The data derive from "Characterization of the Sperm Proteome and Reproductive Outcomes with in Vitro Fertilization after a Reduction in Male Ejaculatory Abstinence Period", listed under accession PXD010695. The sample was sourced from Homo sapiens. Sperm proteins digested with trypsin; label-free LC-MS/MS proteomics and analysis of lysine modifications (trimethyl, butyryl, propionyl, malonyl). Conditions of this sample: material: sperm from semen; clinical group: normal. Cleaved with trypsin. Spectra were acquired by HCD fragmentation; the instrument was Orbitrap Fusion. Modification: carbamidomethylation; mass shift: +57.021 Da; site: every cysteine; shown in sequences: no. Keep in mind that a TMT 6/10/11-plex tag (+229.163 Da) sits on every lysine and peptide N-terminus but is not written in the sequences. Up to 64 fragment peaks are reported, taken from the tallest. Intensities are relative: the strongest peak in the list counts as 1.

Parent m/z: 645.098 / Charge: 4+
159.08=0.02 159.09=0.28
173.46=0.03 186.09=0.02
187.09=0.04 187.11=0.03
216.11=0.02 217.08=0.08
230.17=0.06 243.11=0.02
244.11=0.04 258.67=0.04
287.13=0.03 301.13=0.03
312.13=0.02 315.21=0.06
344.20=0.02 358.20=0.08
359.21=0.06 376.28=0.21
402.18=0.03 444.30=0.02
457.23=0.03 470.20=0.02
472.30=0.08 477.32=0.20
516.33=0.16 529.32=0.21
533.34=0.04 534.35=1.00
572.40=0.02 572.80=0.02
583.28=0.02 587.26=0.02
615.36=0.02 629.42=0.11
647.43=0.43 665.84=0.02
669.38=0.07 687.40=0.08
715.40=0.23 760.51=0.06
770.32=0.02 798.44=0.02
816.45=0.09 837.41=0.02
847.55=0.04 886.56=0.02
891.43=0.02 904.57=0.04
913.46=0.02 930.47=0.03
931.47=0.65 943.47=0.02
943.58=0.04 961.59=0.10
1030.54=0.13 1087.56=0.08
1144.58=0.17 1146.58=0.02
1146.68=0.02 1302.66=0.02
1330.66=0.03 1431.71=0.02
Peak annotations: 376.28 -> y1 +K, 477.32 -> y2 +T, 534.35 -> y3 +G, 647.43 -> y4 +L, 760.51 -> y5 +I, 847.55 -> y6 +S, 904.57 -> y7 +G, 961.59 -> y8 +G, 1146.68 -> y10 +GQ, 359.21 -> b1 +E, 472.30 -> b2 +I, 529.32 -> b3 +G, 715.40 -> b4 +W, 816.45 -> b5 +T, 931.47 -> b6 +D, 1030.54 -> b7 +V, 1087.56 -> b8 +G, 1144.58 -> b9 +G, 1330.66 -> b10 +W, 1431.71 -> b11 +T, 516.33 -> y3-H2O, 258.67 -> y3-H2O²⁺, 629.42 -> y4-H2O, 315.21 -> y4-H2O²⁺, 886.56 -> y7-H2O, 943.58 -> y8-H2O, 615.36 -> y11-H2O²⁺, 798.44 -> b5-H2O, 913.46 -> b6-H2O, 444.30 -> a2, 1302.66 -> a10, 159.08 -> internal-TG, 186.09 -> internal-GQ, 216.11 -> internal-GW-CO, 217.08 -> internal-TD, 243.11 -> internal-GQG, 244.11 -> internal-GW, 287.13 -> internal-TGQ, 301.13 -> internal-GGW, 402.18 -> internal-GGWT, 159.09 -> immonium W, 230.17 -> cleaved tag
Peptide: EIGWTDVGGWTGQGGSILGTK
Probability correct: 0.99
Formula: C110[13C]8H183N27[15N]2O35 | Theoretical neutral mass: 2576.3640 Da | Share of listed intensity explained: 88% | Backbone bonds with an ion: 19 of 20 | Taxon: Homo sapiens | Measured neutral mass: 2576.363 Da